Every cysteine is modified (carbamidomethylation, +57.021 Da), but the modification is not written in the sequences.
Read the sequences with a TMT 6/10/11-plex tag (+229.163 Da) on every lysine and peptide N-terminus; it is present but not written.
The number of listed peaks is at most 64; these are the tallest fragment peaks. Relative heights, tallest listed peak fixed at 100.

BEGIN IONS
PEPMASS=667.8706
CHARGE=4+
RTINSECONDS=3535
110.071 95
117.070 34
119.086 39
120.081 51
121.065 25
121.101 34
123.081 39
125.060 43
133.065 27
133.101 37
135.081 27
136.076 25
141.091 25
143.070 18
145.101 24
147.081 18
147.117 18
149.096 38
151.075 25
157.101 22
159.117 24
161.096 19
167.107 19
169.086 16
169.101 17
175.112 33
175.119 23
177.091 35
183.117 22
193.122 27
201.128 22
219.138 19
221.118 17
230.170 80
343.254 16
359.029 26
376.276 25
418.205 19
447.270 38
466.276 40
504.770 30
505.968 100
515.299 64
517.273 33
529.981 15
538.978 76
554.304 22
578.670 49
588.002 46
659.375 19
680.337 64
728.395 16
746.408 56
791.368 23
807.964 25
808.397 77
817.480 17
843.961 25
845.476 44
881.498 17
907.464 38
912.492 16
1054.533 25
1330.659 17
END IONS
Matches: {"IVGCSVHKGFAFVQYVNER": "confident, 99%"}
Molecular formula: C116[13C]8H192N30[15N]2O31S
Error: +6.4 ppm
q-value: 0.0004
Source protein: Heterogeneous nuclear ribonucleoproteins C1/C2 (Hnrnpc, Q9Z204)
Protein positions: 43-61
Organism: Mus musculus
Measured neutral mass: 2667.453 Da
Ion assignments: immonium H (110.07); immonium F (120.08); immonium Y (136.08); y1 (175.12); intact tag (230.17); b1 (343.25); y3 (418.21); b8+++ (447.27); b9+++ (466.28); b10+++ (515.30); y4 (517.27); b11+++ (538.98); b12+++ (588.00); b4 (659.38); y5 (680.34); b5-H2O (728.40); b5 (746.41); y6-NH3 (791.37); b11++ (807.96); y6 (808.40); a6 (817.48); y12++ (843.96); b6 (845.48); b12++ (881.50); y7 (907.46); y13++ (912.49); y8 (1054.53)

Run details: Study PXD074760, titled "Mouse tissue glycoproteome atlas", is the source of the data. Sampled organism(s): Mus musculus. Sample conditions: strain: C57BL/6N; material: small intestine; extract: glycopeptide enriched (ZIC-HILIC); sex: 5 male and 5 female mice plus pooled reference in one TMT set. Proteins were digested with trypsin. Instrument: Orbitrap Exploris 240, HCD.